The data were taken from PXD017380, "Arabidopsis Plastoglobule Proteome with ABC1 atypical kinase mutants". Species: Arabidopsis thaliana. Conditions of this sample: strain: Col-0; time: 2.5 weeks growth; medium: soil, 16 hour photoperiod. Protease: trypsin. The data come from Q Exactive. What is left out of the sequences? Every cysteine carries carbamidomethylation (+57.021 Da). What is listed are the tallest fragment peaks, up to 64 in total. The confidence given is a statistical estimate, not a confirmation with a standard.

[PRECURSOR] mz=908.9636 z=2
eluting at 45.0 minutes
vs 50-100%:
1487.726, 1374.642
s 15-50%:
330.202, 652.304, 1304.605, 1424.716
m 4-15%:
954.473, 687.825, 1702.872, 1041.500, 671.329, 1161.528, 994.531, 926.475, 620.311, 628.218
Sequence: M(ox)SLEQVLHSFDALPLT
Est. probability: 90%
PTMs: oxidation on M1
Molecular formula: C81H129N19O26S
Mass error: +2.7 ppm
Explained intensity: 76%
Bond coverage: 5 of 15
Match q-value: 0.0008
Observed mass: 1815.913 Da
Residues whose order the peaks leave open: M1-H8, F10-D11, P14-T16
Annotation:
- b13+, 1487.73
- b12+, 1374.64
- y3+, 330.20
- b11++, 652.30
- b8+, 954.47
- b12++, 687.83
- b9+, 1041.50
- a8+, 926.48